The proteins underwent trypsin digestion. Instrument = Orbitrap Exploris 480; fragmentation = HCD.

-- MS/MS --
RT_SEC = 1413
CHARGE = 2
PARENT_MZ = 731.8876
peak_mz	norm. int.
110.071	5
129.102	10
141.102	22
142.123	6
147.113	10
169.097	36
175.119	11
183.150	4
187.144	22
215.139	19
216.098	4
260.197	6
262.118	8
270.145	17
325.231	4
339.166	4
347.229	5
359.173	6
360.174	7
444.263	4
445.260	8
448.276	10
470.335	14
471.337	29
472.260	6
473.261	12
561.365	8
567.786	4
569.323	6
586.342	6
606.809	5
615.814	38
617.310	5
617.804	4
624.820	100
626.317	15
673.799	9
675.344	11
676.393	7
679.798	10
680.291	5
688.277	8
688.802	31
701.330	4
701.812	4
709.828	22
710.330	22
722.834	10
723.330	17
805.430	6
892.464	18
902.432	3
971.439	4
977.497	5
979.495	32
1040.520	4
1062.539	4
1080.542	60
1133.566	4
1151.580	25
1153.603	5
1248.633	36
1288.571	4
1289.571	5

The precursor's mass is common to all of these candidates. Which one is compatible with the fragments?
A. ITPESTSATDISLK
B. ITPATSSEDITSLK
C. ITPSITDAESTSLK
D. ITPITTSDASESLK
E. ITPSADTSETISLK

ITPATSSEDITSLK, choice B.

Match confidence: 99%
Identified fragments: 129.102 is y1-H2O; 141.102 is internal PA-CO; 147.113 is y1; 169.097 is internal PA; 187.144 is a2; 215.139 is b2; 260.197 is y2; 270.145 is internal TPA; 347.229 is y3; 448.276 is y4; 561.365 is y5; 567.786 is y11-NH3++; 615.814 is y12-H2O++; 624.820 is y12++; 675.344 is y13++; 676.393 is y6; 805.430 is y7; 892.464 is y8; 979.495 is y9; 1062.539 is y10-H2O; 1080.542 is y10; 1133.566 is y11-H2O; 1151.580 is y11; 1248.633 is y12